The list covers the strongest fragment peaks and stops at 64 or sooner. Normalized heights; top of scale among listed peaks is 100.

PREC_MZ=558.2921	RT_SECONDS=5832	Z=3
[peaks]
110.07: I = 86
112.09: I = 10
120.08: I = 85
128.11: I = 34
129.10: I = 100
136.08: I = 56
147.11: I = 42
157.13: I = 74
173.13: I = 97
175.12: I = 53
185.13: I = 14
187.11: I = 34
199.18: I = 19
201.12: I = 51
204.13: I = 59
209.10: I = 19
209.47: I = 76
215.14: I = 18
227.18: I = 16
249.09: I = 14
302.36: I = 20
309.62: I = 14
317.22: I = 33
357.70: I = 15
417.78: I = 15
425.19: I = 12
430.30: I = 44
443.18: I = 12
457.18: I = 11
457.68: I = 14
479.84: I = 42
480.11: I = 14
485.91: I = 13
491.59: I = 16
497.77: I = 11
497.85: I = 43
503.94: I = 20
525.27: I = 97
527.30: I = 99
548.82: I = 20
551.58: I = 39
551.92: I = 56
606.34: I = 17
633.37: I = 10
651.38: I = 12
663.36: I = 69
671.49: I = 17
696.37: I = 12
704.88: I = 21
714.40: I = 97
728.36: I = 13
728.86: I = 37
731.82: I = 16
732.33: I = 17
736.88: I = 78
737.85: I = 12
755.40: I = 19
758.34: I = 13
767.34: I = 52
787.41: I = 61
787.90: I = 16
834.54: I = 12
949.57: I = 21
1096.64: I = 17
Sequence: VTM[Oxidation]NDFDYLKLLGK 0.99
Modifications: oxidation on M3 | Molecular formula: C76H121N17O23S | Mass error: +0.2 ppm | Explained intensity: 48% | Protein: RAC-beta serine/threonine-protein kinase (AKT2, P31751) | Protein's organism: Homo sapiens | Residues whose order the peaks leave open: L9-K10
Fragment assignments:
y1-H2O	129.10
a2	173.13
y13+++	525.27
F immonium	120.08
y12++	736.88
y11++	663.36
y13++	787.41
y2	204.13
Y immonium	136.08
b2	201.12
y4	430.30
y1	147.11
y2-NH3	187.11
y3	317.22
y12-CH4SO++	704.88
y8	949.57
y9++	548.82
y13-CH4SO++	755.40
y9	1096.64
y10++	606.34
y6	671.49
y12+++	491.59
y7++	417.78
y12-NH3++	728.36
y7	834.54

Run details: Species: Homo sapiens. Sample conditions: material: cultured breast cancer cells. Digestion: trypsin. Spectra were acquired by HCD fragmentation.